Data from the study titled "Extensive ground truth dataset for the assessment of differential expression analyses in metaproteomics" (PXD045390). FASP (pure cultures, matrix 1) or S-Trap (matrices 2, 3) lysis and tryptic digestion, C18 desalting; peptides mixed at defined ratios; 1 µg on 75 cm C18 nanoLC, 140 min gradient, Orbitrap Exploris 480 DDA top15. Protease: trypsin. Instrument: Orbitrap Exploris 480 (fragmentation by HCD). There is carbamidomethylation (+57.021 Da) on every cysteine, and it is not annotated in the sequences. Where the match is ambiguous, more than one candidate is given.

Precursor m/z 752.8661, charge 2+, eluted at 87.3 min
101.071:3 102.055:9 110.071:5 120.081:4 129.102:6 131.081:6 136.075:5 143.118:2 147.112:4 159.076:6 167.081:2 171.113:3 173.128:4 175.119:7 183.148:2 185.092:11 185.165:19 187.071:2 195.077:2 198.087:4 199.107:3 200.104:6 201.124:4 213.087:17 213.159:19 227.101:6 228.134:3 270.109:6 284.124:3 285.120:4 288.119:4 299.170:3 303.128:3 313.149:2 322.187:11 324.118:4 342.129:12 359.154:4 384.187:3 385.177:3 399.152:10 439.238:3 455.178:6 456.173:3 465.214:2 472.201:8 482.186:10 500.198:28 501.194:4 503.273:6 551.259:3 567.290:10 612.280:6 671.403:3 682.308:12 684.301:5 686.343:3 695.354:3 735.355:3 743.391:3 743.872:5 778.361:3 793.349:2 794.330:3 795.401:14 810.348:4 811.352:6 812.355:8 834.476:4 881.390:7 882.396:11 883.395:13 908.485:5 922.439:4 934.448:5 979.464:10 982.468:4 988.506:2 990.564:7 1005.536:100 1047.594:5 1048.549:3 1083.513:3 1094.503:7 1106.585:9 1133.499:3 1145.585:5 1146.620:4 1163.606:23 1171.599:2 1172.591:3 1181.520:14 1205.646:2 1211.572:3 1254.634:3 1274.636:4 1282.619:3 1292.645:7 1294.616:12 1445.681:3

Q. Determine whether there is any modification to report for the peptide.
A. No modification to report.

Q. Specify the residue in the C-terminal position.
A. Arginine, written R.

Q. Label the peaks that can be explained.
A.
1005.54	y8
500.20	b5
1163.61	y10
213.09	b2
795.40	y6
342.13	b3
185.09	a2
482.19	b5-H2O
399.15	b4
567.29	y4
102.06	imm(E)
1106.59	y9
472.20	a5
175.12	y1
1292.65	y11
227.10	int. PE
503.27	y8^2
131.08	int. GT-CO
159.08	int. GT
270.11	int. EGT-H2O
136.08	imm(Y)
908.49	y7
1145.59	y10-H2O
324.12	b3-H2O
288.12	int. EGT
1274.64	y11-H2O
686.34	y12-H2O^2
101.07	imm(Q)
199.11	int. TP
284.12	int. PEG
695.35	y12^2
171.11	int. TP-CO
195.08	b2-H2O
187.07	int. EG
988.51	y8-NH3

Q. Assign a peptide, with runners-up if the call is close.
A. DPEGTPILDQYTR [confident]

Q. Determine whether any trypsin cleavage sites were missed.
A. Missed cleavages: none.